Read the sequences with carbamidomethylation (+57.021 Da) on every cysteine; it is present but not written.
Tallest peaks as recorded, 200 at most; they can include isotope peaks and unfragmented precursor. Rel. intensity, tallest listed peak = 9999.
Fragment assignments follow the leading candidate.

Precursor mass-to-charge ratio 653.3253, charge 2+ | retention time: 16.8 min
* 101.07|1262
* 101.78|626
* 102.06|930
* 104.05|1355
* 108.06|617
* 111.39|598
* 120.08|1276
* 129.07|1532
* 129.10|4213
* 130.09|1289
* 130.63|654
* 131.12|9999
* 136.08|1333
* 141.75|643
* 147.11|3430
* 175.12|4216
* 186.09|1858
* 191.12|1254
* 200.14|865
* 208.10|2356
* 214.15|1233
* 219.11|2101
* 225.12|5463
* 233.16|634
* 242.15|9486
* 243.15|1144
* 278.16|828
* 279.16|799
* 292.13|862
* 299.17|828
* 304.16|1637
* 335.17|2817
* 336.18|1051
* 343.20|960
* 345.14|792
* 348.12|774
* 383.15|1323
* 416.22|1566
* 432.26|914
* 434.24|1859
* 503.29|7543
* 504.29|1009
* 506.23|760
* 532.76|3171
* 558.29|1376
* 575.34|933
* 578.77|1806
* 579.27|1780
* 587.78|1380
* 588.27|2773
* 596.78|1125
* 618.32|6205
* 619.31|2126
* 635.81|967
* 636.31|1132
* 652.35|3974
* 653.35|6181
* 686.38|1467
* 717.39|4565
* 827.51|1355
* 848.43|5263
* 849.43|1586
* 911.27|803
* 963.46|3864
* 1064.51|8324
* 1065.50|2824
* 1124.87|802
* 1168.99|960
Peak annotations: 175.12 y(1) +R, 304.16 y(2) +E, 432.26 y(3) +K, 503.29 y(4) +A, 618.32 y(5) +D, 717.39 y(6) +V, 848.43 y(7) +M, 963.46 y(8) +D, 1064.51 y(9) +T, 532.76 y(9)^2, 596.78 y(10)^2 +Q, 242.15 b(2) +LQ, 343.20 b(3) +T, 587.78 y(10)-H2O^2, 588.27 y(10)-NH3^2, 225.12 b(2)-NH3, 214.15 a(2), 200.14 internal-AK, 345.14 internal-QTD, 348.12 internal-TDM, 101.07 immonium Q, 102.06 immonium E, 104.05 immonium M, 243.15 b(2) isotope, 504.29 y(4) isotope, 849.43 y(7) isotope
Interpretation: LQTDMVDAKER - 99%
PTMs: none
Chemical formula: C53H92N16O20S
Calculated mass: 1304.6395 Da
Precursor mass error: -2.6 ppm
Share of listed intensity explained: 51%
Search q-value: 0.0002
Measured neutral mass: 1304.636 Da

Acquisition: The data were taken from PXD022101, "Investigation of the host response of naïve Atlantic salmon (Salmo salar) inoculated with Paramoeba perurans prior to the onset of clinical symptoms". The sample comes from Salmo salar. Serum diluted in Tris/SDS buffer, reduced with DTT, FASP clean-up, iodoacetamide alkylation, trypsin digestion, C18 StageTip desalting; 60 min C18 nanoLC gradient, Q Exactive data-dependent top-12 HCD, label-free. The sample: material: blood serum. Enzyme used for proteolysis: trypsin. Spectra were recorded on Q Exactive using HCD fragmentation.